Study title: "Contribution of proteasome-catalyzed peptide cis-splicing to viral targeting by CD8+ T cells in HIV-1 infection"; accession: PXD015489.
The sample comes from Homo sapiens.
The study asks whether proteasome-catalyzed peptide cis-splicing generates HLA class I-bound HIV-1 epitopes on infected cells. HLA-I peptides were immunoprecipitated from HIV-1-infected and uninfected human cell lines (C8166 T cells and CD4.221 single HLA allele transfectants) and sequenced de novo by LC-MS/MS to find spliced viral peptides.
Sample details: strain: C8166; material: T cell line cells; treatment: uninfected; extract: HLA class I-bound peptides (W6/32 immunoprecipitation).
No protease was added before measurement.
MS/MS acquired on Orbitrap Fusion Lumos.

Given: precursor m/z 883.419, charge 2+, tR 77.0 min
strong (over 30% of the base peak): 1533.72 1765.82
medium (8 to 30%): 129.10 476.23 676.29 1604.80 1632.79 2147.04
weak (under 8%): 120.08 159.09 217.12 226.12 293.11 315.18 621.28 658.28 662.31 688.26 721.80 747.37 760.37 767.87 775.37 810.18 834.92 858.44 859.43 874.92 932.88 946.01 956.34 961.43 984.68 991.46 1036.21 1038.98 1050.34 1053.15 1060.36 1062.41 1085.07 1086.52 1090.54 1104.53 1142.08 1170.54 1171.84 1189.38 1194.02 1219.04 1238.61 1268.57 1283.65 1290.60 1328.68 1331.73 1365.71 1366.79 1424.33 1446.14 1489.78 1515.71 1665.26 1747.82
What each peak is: 1765.82 parent+ | 1533.72 b13+ | 1632.79 b14+ | 476.23 y4+ | 676.29 b6+ | 1604.80 a14+ | 991.46 y8+ | 1515.71 b13-H2O+ | 775.37 b7+ | 159.09 immonium W | 1290.60 b11+ | 662.31 y5+ | 1365.71 y11+ | 1090.54 y9+ | 658.28 b6-H2O+ | 1086.52 b10-H2O+ | 747.37 a7+ | 120.08 immonium F
First choice: [-17.0265]-QSSDKFVSELWKDVD
Reliability: almost certain, 99%
Mods: cyclisation to pyroglutamate on the N-terminus; Molecular formula: C79H116N18O28; Bond coverage: 7 of 14; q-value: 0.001; From protein: Myosin-9 (MYH9, P35579); Residues: 602-616; Organism: Homo sapiens; Precursor neutral mass: 1764.823 Da